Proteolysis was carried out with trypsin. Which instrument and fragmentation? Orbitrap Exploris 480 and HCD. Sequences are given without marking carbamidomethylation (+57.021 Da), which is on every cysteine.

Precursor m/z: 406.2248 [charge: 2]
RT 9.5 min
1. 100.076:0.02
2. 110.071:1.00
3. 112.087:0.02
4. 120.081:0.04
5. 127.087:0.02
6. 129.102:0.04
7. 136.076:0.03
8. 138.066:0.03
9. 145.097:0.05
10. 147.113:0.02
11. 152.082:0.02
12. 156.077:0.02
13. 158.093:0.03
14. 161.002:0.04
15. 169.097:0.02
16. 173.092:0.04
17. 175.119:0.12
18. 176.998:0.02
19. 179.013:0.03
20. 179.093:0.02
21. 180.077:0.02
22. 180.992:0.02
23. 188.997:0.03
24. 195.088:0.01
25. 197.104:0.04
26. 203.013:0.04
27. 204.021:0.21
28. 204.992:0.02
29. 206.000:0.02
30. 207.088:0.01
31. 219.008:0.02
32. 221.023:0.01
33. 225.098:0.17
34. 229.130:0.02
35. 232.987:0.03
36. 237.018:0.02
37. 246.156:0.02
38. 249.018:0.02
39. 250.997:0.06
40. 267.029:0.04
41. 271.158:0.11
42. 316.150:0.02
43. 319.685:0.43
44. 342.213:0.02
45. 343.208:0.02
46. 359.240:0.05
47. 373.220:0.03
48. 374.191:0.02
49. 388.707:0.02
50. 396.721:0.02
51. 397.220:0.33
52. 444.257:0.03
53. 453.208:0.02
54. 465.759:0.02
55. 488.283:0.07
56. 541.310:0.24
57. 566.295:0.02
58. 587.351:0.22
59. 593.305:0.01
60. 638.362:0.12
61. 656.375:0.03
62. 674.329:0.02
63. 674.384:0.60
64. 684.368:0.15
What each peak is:
ion	m/z
y1 +R	175.119
y2 +A	246.156
y3 +L	359.240
y5 +LD	587.351
y6 +S	674.384
b2 +HS	225.098
b4 +LD	453.208
b5 +L	566.295
y1-NH3	158.093
y2-NH3	229.130
y3-NH3	342.213
y6-H2O	656.375
b2-H2O	207.088
a2	197.104
precursor-H2O(2+)	397.220
int. SLD	316.150
imm. H	110.071
imm. R-NH3	112.087
Top candidate: HSLDLAR (confidence 0.95)
Formula: C34H58N12O11; Error: +0.3 ppm; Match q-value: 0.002; Measured neutral mass: 810.435 Da; Termini: one end was not made by the enzyme; Order not fixed by the main ion series: L3-D4